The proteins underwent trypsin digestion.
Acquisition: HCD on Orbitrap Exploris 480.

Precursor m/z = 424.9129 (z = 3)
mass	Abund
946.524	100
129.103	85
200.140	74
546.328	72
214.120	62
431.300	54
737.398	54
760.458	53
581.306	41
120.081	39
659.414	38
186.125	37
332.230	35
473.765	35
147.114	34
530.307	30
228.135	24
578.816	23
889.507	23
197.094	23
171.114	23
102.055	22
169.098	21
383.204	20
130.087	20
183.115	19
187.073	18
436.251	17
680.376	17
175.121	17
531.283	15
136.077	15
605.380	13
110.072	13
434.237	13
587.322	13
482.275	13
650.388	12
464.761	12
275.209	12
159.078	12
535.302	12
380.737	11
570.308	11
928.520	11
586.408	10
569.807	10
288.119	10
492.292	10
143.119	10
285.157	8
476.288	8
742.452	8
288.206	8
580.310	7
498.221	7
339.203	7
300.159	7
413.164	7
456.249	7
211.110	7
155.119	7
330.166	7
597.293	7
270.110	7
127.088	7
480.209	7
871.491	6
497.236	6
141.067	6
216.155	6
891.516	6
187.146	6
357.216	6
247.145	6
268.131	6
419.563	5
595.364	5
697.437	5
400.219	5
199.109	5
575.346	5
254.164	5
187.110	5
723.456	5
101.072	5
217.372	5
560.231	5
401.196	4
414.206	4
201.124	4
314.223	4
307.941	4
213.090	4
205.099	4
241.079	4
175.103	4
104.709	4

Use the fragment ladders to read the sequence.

Precursor m/z = 424.9129, charge = 3+, neutral mass = 1271.717 Da.

y fragments, read from the C-terminus, starting with one water and one proton (19.018):
y1 147.114: +128.096 = K
y2 275.209: +128.095 = K
y3 332.230: +57.021 = G
y4 431.300: +99.070 = V
y5 546.328: +115.028 = D
y6 659.414: +113.086 = L/I
y7 760.458: +101.044 = T
y8 889.507: +129.049 = E
y9 946.524: +57.017 = G
Difference between MH+ and the last y ion: 326.20 = a gap, left open

Combined: <326.20>GETLDVGKK. These steps give only the mass of each gap. L stands for leucine or isoleucine, which have the same mass.

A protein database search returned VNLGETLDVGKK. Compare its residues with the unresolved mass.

326.20 = VNL (calculated 326.195)
Peptide mass: 1271.709 Da (calculated).

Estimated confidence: very high
Ion assignments: immonium E = 102.055; y1-18 = 129.103; y1-17 = 130.087; y1 = 147.114; internal GE-28 = 159.078; a2 = 186.125; internal GE = 187.073; b2-17 = 197.094; internal NL-28 = 200.140; b2 = 214.120; y4(2+) = 216.155; internal NL = 228.135; internal GET-18 = 270.110; y2 = 275.209; internal NLG = 285.157; internal GET = 288.119; internal LGE = 300.159; internal TLD = 330.166; y3 = 332.230; y7(2+) = 380.737; internal DVGK = 400.219; y4 = 431.300; y8-18(2+) = 436.251; y9-18(2+) = 464.761; y9(2+) = 473.765; y10(2+) = 530.307; y5 = 546.328; y11-17(2+) = 578.816; y11(2+) = 587.322; b6-17 = 597.293; y6 = 659.414; y7-18 = 742.452; y7 = 760.458; y8-18 = 871.491; y8 = 889.507; y9-18 = 928.520; y9 = 946.524
Likely also present: IGVFTSAR [z=2] - b2 = 171.114; y1 = 175.121; y4 = 434.237; y5 = 581.306; y6 = 680.376; y7 = 737.398